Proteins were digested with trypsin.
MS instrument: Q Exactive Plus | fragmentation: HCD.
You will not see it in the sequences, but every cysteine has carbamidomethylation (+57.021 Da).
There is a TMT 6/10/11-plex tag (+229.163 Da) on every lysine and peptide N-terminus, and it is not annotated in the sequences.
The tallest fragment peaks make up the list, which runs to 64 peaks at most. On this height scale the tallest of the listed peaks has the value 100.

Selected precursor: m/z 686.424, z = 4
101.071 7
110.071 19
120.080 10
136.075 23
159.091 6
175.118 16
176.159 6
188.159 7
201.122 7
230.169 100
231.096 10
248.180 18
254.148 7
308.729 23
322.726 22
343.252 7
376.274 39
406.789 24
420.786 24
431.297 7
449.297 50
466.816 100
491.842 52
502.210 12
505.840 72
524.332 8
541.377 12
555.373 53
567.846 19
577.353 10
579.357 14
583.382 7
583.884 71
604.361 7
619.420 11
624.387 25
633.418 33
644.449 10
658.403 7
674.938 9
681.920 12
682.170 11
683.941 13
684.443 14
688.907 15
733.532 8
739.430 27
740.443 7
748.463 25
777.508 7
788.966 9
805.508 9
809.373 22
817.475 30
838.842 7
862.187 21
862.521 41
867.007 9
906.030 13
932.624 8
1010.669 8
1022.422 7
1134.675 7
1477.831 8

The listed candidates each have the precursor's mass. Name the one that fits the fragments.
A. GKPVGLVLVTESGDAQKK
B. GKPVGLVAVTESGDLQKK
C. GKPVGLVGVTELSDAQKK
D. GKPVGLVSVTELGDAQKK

Pick C, GKPVGLVGVTELSDAQKK. Matched b and y ions by option: 16 for A, 12 for B, 26 for C and 16 for D.

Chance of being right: 99%
Fragment ions:
| m/z | ion |
|---|---|
| 466.82 | y4++ |
| 230.17 | whole tag |
| 505.84 | b6++ |
| 583.88 | b8++ |
| 555.37 | b7++ |
| 449.30 | b5++ |
| 376.27 | y1 |
| 633.42 | b9++ |
| 817.48 | y11++ |
| 739.43 | y9++ |
| 748.46 | b11++ |
| 624.39 | y7++ |
| 420.79 | b4++ |
| 322.73 | b2++ |
| 567.85 | y6++ |
| 688.91 | y8++ |
| 684.44 | b10++ isotope |
| 906.03 | b14++ |
| 683.94 | b10++ |
| 681.92 | prec-H2O++++ |
| 682.17 | prec-NH3++++ |
| 644.45 | b2 |
| 231.10 | internal TE |
| 867.01 | y12++ |
| 788.97 | y10++ |
| 674.94 | b10-H2O++ |
| 524.33 | y5++ |
| 932.62 | y4 |
| 1010.67 | b6 |
| 733.53 | y2 |
| 431.30 | y3++ |
| 101.07 | Imm-Q |
| 1134.68 | y6 |
| 201.12 | internal VT |
| 254.15 | internal PVG |